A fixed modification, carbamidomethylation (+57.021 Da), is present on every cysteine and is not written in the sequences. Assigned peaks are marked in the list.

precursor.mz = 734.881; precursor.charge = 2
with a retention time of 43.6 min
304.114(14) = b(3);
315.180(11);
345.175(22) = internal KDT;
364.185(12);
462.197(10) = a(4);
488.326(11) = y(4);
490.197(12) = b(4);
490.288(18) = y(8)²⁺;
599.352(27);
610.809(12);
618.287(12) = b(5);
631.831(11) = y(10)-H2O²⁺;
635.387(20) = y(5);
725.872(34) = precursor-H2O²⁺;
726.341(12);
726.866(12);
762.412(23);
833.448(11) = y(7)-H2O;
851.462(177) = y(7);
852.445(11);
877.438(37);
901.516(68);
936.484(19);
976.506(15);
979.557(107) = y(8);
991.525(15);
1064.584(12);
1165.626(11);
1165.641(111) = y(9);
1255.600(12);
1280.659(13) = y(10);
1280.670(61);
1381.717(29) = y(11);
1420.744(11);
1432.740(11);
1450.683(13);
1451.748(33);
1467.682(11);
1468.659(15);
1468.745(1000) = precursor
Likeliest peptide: STDWKDTFSIIR [confident, 99%]
Mods: none | Explained intensity: 78% | Backbone bonds with an ion: 7 of 11 | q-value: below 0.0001
Apparently also in the isolation window: ISYILDYPQNIK, charge 2, m/z 733.90; its peaks: b(3) 364.185, y(5) 599.352, y(6) 762.412, y(7) 877.438

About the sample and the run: The sample originates from Chryseobacterium nematophagum. Experimental condition: material: culture supernatant (secreted proteins); time: overnight culture; extract: TCA precipitation. Protein cleavage by trypsin. Instrument: timsTOF HT.